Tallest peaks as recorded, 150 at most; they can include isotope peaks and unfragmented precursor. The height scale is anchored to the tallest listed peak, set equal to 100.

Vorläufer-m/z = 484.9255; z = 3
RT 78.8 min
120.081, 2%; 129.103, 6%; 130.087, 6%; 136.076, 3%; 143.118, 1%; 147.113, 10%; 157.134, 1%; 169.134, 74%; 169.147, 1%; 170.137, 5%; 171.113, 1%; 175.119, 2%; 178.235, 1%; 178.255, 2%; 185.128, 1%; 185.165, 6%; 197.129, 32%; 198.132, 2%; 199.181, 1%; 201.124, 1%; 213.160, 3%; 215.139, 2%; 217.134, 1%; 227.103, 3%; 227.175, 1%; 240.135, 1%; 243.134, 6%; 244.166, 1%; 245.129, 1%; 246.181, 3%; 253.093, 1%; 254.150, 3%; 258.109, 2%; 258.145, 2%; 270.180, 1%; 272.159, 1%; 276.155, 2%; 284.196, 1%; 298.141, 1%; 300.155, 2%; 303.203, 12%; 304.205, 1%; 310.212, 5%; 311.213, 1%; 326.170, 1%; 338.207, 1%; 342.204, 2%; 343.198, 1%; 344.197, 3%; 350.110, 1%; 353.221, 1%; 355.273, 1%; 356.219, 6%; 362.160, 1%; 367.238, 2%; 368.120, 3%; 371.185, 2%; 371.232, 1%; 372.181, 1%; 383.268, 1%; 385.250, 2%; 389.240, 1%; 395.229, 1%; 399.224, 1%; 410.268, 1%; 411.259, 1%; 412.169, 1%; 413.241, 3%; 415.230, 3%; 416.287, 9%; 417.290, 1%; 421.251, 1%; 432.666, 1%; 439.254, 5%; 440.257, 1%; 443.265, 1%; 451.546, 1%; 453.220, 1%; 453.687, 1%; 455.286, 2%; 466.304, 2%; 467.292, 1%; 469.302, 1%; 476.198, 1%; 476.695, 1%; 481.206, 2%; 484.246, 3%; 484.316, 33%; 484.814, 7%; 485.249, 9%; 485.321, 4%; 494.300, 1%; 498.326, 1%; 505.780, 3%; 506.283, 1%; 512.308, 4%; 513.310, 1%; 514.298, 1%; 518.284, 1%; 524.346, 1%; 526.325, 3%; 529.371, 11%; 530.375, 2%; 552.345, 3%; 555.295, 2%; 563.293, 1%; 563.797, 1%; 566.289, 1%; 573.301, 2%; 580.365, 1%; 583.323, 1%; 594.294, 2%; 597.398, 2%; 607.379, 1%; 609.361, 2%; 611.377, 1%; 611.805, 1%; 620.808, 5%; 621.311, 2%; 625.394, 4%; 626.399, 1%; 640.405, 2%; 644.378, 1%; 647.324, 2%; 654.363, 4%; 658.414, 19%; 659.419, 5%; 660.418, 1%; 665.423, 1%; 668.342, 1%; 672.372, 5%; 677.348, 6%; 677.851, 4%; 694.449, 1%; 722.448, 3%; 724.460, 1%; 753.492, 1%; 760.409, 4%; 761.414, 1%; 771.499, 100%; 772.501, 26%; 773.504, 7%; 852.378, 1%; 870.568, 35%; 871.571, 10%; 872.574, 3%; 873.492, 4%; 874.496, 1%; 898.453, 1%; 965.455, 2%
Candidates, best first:
#1 VLN(deam)DHLLEELEK (confidence 0.90)
Mods: deamidation on N3
Molecular formula: C64H105N15O23
Precursor mass error: +2.7 ppm
Explained intensity: 11%
Bonds covered: 11 of 11
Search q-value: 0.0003
Measured neutral mass: 1451.755 Da
Stretches of unproven order: none
Peak assignments:
| m/z | ion |
|---|---|
| 147.113 | y(1) |
| 677.348 | y(11)^2 |
| 185.165 | a(2) |
| 129.103 | y(1)-H2O |
| 130.087 | y(1)-NH3 |
| 620.808 | y(10)^2 |
| 677.851 | y(11)^2 M+1 |
| 760.409 | y(6) |
| 873.492 | y(7) |
| 213.160 | b(2) |
| 505.780 | y(8)^2 |
| 621.311 | y(10)^2 M+1 |
| 647.324 | y(5) |
| 258.145 | y(2)-H2O |
| 276.155 | y(2) |
| 563.293 | y(9)^2 |
| 389.240 | y(3) |
| 761.414 | y(6) M+1 |
| 371.232 | y(3)-H2O |
| 518.284 | y(4) |
| 668.342 | y(11)-H2O^2 |
| 874.496 | y(7) M+1 |
| 563.797 | y(9)^2 M+1 |
| 506.283 | y(8)^2 M+1 |
| 611.805 | y(10)-H2O^2 |

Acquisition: The sample was sourced from Moorella thermoacetica ATCC 39073. Experimental condition: strain: ATCC 39073. Digestion protease: trypsin. Note that the data were acquired on Orbitrap Fusion Lumos with HCD fragmentation.